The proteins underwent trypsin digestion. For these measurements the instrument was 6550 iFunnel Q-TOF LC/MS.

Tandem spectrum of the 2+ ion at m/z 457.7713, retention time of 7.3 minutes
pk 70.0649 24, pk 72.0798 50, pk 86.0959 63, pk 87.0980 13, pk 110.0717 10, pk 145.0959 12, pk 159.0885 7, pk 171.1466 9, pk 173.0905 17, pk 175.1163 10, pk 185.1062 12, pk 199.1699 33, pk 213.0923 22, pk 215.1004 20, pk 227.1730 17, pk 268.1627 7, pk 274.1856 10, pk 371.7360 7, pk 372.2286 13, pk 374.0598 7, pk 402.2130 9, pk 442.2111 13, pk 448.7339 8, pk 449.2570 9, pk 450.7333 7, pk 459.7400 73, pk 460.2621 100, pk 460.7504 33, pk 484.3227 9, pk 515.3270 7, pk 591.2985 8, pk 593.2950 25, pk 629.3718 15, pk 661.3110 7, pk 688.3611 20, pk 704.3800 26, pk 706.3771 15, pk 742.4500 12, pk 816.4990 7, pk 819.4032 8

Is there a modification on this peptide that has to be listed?
No, there is none to report.

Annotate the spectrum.
72.0798 imm(V) | 86.0959 imm(L/I) | 87.0980 imm(L/I) isotope | 145.0959 a2 | 173.0905 b2 | 175.1163 y1 | 268.1627 b3-18 | 274.1856 y2 | 371.7360 y6^2+ | 449.2570 prec-17^2+ | 515.3270 y4 | 629.3718 y5 | 742.4500 y6

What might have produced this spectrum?
ATINQLVR, very strong

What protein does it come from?
Small ribosomal subunit protein uS12 (rpsL, Q88QP0), residues 2 to 9.

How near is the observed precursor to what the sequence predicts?
The m/z calculates to 457.7745, so the error is -7.1 ppm.